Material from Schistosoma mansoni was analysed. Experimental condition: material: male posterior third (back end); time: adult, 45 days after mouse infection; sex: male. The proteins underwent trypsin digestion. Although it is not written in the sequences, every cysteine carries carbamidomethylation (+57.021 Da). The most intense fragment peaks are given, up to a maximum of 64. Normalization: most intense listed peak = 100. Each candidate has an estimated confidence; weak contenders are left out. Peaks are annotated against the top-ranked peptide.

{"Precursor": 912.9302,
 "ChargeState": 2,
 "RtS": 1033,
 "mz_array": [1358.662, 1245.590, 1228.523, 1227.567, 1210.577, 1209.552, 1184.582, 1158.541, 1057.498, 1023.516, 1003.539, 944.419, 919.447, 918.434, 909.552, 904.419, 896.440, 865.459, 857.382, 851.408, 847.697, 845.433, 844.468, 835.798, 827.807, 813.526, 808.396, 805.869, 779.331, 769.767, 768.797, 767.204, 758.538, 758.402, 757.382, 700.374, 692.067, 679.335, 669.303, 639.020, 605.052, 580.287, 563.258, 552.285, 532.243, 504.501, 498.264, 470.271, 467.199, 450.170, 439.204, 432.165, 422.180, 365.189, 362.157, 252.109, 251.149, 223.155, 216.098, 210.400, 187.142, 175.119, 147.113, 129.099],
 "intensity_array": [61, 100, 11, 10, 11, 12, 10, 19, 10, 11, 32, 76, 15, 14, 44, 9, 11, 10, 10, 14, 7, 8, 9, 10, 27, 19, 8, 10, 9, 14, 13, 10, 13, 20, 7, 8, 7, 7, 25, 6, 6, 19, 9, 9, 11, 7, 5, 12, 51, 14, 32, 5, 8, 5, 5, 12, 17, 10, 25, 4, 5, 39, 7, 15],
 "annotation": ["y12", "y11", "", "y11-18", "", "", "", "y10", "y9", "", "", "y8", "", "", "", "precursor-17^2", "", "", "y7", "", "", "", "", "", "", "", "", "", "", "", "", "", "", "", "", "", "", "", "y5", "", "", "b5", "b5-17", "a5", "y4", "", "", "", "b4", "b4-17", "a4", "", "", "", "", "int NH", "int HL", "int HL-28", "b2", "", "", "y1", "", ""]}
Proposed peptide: NTNHLSTISSTHQNDR
Match probability: 99%
Mods: none
Elemental formula: C72H117N27O29
Precursor mass error: -2.9 ppm
Intensity explained: 54%
Bond coverage: 10 of 15
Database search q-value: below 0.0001
Measured neutral mass: 1823.846 Da
Residues the ladder does not order: N1-T2, N3-H4, S10-T11, Q13-D15